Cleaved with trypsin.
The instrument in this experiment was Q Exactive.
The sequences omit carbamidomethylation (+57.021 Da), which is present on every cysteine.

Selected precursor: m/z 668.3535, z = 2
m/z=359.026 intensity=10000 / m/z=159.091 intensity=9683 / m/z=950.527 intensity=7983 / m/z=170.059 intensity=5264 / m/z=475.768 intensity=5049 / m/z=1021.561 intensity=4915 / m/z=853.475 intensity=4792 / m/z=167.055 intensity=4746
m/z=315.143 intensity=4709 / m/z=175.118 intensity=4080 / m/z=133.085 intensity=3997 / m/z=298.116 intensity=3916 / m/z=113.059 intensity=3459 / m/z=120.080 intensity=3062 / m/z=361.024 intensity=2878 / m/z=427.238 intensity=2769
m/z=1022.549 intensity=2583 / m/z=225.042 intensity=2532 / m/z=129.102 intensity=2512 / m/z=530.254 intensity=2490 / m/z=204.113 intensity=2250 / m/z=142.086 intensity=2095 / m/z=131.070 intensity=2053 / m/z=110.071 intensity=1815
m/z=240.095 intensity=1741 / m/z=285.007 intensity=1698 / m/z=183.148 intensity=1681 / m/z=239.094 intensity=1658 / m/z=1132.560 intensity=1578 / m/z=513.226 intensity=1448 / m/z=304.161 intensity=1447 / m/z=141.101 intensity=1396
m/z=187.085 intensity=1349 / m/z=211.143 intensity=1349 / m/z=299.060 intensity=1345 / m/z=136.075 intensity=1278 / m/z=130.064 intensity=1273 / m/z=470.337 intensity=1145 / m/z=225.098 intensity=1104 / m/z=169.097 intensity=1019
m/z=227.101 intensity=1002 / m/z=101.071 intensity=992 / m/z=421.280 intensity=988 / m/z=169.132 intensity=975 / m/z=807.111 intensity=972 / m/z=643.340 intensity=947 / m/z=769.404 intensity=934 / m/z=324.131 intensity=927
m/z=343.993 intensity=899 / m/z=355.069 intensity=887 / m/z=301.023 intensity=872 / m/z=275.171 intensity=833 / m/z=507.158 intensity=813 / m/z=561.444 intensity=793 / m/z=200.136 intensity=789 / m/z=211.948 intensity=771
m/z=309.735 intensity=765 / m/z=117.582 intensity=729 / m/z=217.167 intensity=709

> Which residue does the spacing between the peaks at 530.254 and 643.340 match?
Observed 113.086, residue mass 113.084, matched to leucine or isoleucine (L/I).

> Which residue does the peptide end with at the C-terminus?
Arginine, symbol R.

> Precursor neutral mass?
With 1.00728 as the proton mass, (m/z − 1.00728) × 2 = 1334.692 Da.

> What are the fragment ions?
immonium Q 101.071
immonium W 159.091
y1 175.118
b2-NH3 298.116
y2 304.161
b2 315.143
internal PPIL 421.280
y7++ 427.238
y8++ 475.768
y4-NH3 513.226
y4 530.254
y5 643.340
y7 853.475
y8 950.527
y9 1021.561

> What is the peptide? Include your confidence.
{"WQAPPILPEER": 0.99}

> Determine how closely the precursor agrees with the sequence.
With a calculated m/z of 668.3564, the error comes to -4.4 ppm.